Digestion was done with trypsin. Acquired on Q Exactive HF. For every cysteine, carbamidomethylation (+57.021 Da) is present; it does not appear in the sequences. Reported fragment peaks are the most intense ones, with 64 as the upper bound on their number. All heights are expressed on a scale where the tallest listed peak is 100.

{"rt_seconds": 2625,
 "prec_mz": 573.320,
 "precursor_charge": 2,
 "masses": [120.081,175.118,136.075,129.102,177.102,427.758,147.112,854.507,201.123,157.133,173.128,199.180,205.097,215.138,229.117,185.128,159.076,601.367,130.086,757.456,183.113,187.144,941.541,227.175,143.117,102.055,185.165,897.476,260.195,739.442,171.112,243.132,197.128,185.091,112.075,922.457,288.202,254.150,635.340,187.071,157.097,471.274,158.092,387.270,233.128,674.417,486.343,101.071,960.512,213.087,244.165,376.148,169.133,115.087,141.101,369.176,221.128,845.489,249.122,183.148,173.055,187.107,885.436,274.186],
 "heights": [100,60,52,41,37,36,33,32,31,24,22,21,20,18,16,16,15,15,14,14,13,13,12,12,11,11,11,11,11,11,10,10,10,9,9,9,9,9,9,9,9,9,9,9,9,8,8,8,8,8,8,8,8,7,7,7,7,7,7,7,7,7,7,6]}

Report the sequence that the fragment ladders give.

The neutral mass calculated from the precursor m/z 573.320 and charge 2+ is 1144.625 Da.

y series, C-terminal end first, starting from the mass of water plus a proton (19.018):
y1 175.118: +156.100 = R
y2 274.186: +99.068 = V
y3 387.270: +113.084 = L/I
y4 486.343: +99.073 = V
y5 601.367: +115.024 = D
y6 757.456: +156.089 = R
y7 854.507: +97.051 = P
y8 941.541: +87.034 = S
From the final y ion to the whole peptide (MH+): 204.09 = a gap that may be F + G (this step gives no order)

Reading, N- to C-terminus: [gap 204.09]SPRDVLVR (unresolved stretches are given as masses). L = Leu or Ile.

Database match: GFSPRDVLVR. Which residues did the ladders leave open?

Gap 204.09 -> GF (204.090)
The peptide's calculated mass is 1144.635 Da.

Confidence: 0.90
What each peak is: F immonium 120.081 | y1-17 158.092 | y1 175.118 | a2 177.102 | b2 205.097 | y2 274.186 | y3 387.270 | y7(2+) 427.758 | y8(2+) 471.274 | y4 486.343 | y5 601.367 | y6-18 739.442 | y6 757.456 | y7 854.507 | y8 941.541